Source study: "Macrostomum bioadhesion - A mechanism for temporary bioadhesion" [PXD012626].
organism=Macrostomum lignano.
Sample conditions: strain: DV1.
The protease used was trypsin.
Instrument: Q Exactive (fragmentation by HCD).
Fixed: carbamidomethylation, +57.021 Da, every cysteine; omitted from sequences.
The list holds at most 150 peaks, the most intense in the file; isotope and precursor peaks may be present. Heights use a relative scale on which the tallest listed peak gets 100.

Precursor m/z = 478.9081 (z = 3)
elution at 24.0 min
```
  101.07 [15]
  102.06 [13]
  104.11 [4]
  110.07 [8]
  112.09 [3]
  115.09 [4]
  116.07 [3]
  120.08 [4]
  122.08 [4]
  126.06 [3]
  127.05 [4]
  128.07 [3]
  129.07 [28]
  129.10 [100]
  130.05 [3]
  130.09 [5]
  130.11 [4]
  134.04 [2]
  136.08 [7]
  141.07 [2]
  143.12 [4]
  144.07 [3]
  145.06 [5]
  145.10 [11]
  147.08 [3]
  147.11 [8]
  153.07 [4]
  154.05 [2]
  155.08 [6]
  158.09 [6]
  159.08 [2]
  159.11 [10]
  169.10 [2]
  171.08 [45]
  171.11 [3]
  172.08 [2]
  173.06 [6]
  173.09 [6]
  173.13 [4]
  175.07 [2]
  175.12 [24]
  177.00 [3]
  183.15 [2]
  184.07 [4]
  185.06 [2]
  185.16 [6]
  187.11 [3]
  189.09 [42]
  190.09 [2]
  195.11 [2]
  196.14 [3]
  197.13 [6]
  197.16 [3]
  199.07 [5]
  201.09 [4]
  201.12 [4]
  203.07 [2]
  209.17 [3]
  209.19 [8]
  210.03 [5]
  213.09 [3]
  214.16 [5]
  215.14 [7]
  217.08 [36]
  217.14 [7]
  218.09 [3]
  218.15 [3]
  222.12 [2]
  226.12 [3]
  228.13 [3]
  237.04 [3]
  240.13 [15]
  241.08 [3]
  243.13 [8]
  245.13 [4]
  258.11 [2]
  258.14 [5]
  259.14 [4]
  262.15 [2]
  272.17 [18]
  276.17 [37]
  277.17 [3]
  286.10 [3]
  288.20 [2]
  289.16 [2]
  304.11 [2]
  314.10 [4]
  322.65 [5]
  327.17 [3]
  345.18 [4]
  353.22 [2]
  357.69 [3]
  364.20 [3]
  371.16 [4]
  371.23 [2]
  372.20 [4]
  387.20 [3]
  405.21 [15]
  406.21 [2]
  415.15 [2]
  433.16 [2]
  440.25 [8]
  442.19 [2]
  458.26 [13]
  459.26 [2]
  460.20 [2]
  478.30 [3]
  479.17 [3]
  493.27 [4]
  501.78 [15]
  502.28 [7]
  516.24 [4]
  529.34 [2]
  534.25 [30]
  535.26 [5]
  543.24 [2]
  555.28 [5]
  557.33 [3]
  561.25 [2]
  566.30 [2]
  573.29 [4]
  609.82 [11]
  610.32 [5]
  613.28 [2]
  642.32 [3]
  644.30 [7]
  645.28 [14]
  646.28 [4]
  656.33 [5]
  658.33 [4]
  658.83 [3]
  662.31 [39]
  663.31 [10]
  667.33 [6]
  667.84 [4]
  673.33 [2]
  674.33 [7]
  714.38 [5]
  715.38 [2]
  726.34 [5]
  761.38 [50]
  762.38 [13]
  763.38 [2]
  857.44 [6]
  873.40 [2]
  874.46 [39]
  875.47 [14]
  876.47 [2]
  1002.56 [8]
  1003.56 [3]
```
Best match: TDSEKLVQEETR [high]
Mods: none
Elemental formula: C58H99N17O25
Monoisotopic mass: 1433.6998 Da
Precursor error: +1.9 ppm
Intensity explained: 55%
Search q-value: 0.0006
Order not shown by the fragments: none
Annotated peaks:
- 101.07: immonium Q
- 102.06: immonium E
- 112.09: immonium R-NH3
- 158.09: y1-NH3
- 175.07: internal DS-CO
- 175.12: y1
- 185.06: internal DS-H2O
- 189.09: a2
- 190.09: a2 M+1
- 199.07: b2-H2O
- 203.07: internal DS
- 217.08: b2
- 218.09: b2 M+1
- 228.13: internal VQ
- 240.13: internal EK-H2O
- 258.11: internal QE
- 258.14: internal EK
- 259.14: y2-NH3
- 276.17: y2
- 277.17: y2 M+1
- 286.10: b3-H2O
- 304.11: b3
- 322.65: y5-H2O²⁺
- 327.17: internal SEK-H2O
- 345.18: internal SEK
- 353.22: internal EKL-H2O
- 371.23: internal EKL
- 387.20: y3-H2O
- 405.21: y3
- 406.21: y3 M+1
- 415.15: b4-H2O
- 433.16: b4
- 458.26: internal SEKL
- 459.26: internal SEKL M+1
- 460.20: internal DSEK
- 493.27: y8-NH3²⁺
- 501.78: y8²⁺
- 502.28: y8²⁺ M+1
- 516.24: y4-H2O
- 534.25: y4
- 535.26: y4 M+1
- 543.24: b5-H2O
- 561.25: b5
- 566.30: y9²⁺
- 609.82: y10²⁺
- 610.32: y10²⁺ M+1
- 644.30: y5-H2O
- 645.28: y5-NH3
- 646.28: y5-NH3 M+1
- 656.33: b6-H2O
- 658.33: y11-H2O²⁺
- 658.83: y11-H2O²⁺ M+1
- 662.31: y5
- 663.31: y5 M+1
- 667.33: y11²⁺
- 667.84: y11²⁺ M+1
- 674.33: b6
- 761.38: y6
- 762.38: y6 M+1
- 763.38: y6 M+2
- 857.44: y7-NH3
- 874.46: y7
- 875.47: y7 M+1
- 876.47: y7 M+2
- 1002.56: y8
- 1003.56: y8 M+1